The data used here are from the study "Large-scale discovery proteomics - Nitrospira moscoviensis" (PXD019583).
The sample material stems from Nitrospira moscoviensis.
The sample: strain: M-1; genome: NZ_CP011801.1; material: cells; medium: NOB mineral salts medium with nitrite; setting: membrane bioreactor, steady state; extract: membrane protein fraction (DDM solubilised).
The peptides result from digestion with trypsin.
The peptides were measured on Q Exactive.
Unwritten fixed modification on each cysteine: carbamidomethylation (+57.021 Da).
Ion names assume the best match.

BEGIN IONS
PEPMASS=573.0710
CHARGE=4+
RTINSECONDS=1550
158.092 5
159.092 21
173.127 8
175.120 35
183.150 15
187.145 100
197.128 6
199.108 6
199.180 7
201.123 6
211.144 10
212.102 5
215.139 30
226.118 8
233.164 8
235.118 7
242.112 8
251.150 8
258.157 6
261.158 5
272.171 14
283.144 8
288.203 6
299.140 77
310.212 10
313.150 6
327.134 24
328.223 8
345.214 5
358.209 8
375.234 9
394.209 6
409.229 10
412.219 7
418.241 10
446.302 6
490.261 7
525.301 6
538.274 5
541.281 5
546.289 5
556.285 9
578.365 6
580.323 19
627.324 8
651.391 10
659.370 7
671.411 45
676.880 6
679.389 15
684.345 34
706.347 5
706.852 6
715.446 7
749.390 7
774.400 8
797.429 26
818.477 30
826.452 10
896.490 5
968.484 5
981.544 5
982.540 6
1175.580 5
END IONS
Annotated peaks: 175.12 = y1 +R, 375.23 = y3 +TV, 490.26 = y4 +D, 627.32 = y5 +H, 684.35 = y6 +G, 797.43 = y7 +L, 896.49 = y8 +V, 749.39 = y15++, 215.14 = b2 +TL, 328.22 = b3 +I, 158.09 = y1-NH3, 358.21 = y3-NH3, 197.13 = b2-H2O, 310.21 = b3-H2O, 187.15 = a2
Peptide call: TLITLLHPTSGSATVLGHDTVR
Conf.: 90%
Modifications: none | Elemental formula: C100H169N29O32 | Calculated mass: 2288.2488 Da | Mass error: +2.6 ppm | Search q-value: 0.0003 | From protein: Daunorubicin/doxorubicin resistance ATP-binding protein DrrA (drrA, A0A0K2G7I3) | Location: 51-72 | Measured neutral mass: 2288.255 Da | Order taken from the database: T1-L2, T4-H7, P8-T14, T20-V21